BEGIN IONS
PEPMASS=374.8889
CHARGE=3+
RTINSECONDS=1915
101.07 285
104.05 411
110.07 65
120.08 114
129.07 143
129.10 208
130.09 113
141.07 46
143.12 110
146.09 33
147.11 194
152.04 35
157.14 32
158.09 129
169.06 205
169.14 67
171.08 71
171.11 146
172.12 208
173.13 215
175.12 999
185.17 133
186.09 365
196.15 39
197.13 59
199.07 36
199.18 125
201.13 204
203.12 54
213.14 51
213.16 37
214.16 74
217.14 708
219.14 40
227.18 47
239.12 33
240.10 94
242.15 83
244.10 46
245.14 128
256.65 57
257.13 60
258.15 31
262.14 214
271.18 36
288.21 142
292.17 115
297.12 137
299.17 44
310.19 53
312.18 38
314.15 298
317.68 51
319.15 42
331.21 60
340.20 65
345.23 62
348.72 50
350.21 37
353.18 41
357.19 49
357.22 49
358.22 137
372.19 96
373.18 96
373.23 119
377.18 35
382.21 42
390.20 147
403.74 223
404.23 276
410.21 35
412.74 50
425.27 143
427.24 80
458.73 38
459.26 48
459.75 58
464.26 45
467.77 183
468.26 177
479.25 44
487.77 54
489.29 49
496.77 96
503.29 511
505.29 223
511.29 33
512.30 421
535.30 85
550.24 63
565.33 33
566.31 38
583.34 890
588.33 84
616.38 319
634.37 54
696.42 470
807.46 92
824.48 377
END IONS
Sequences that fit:
1) IGQQIASHIR (high, 99%)
Modifications: none
Elemental formula: C48H83N17O14
Calculated monoisotopic mass: 1121.6305 Da
Bond coverage: 9 of 9
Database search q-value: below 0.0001
Neutral mass: 1121.645 Da
Stretches of unproven order: none
Peak identities:
* 175.12 = y1
* 288.21 = y2
* 425.27 = y3
* 213.14 = y3^2
* 512.30 = y4
* 256.65 = y4^2
* 583.34 = y5
* 292.17 = y5^2
* 696.42 = y6
* 348.72 = y6^2
* 824.48 = y7
* 412.74 = y7^2
* 505.29 = y9^2
* 171.11 = b2
* 299.17 = b3
* 427.24 = b4
* 158.09 = y1-NH3
* 565.33 = y5-H2O
* 566.31 = y5-NH3
* 340.20 = y6-NH3^2
* 807.46 = y7-NH3
* 403.74 = y7-H2O^2
* 404.23 = y7-NH3^2
* 467.77 = y8-H2O^2
* 468.26 = y8-NH3^2
* 496.77 = y9-NH3^2
* 410.21 = b4-NH3
* 143.12 = a2
* 271.18 = a3
* 186.09 = GQ internal
* 214.16 = QI-CO internal
* 242.15 = QI internal
* 257.13 = QQ internal
* 314.15 = GQQ internal
* 101.07 = imm Q
* 110.07 = imm H

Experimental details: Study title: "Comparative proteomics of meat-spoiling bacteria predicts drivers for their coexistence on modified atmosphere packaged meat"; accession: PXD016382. Sample details: material: bacterial cells; medium: meat simulation medium; time: exponential growth phase. Digested with trypsin. Spectra from Q Exactive HF-X, fragmentation method HCD.